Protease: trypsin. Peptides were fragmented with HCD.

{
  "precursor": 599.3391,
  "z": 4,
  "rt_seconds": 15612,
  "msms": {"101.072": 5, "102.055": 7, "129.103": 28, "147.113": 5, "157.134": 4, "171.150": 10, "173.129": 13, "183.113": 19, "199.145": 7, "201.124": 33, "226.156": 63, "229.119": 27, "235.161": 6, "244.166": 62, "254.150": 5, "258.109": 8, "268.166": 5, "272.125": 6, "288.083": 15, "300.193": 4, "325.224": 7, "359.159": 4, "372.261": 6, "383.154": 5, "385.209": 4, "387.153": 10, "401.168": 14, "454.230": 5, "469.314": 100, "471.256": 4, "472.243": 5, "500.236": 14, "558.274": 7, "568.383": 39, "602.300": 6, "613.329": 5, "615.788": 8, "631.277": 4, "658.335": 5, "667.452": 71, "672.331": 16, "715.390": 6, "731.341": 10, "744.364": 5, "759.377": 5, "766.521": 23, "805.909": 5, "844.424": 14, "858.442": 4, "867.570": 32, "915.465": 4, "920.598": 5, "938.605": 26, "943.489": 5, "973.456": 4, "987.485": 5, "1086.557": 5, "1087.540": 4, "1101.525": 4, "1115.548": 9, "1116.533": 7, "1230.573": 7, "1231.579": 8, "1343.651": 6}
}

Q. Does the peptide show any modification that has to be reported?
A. No modifications to list.

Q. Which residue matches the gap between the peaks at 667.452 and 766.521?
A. Spacing 99.069 -> valine (V), residue mass 99.068.

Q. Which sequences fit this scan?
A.
* LDGDVLMKDVQEIATVVVPKPK	confident, 99%

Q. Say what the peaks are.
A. 469.314 (y4), 667.452 (y6), 226.156 (y2-H2O), 244.166 (y2), 568.383 (y5), 201.124 (a2), 867.570 (y8), 129.103 (y1-H2O), 229.119 (b2), 938.605 (y9), 766.521 (y7), 672.331 (b12++), 288.083 (DGD internal), 500.236 (b5), 401.168 (b4), 171.150 (VV-CO internal), 387.153 (DGDV internal), 258.109 (QE internal), 199.145 (VV internal), 102.055 (imm E), 325.224 (VPK internal), 272.125 (GDV internal), 235.161 (y4++), 372.261 (y3), 1343.651 (b12), 744.364 (b7), 1086.557 (b10), 805.909 (b15-H2O++), 987.485 (b9), 472.243 (a5), 383.154 (b4-H2O), 920.598 (y9-H2O), 147.113 (y1), 101.072 (imm Q), 300.193 (TVV internal), 385.209 (GDVL internal), 471.256 (KDVQ internal)

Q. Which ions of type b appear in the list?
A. b2, b4, b5, b7, b9, b10 and b12.

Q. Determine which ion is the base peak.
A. Assignment for m/z 469.314: y4, i.e. the last 4 residues (PKPK), charge 1+.

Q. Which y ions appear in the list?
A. y1, y2, y3, y4, y5, y6, y7, y8 and y9.

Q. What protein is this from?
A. Protein LLP homolog (LLPH, Q9BRT6), residues 35 to 56.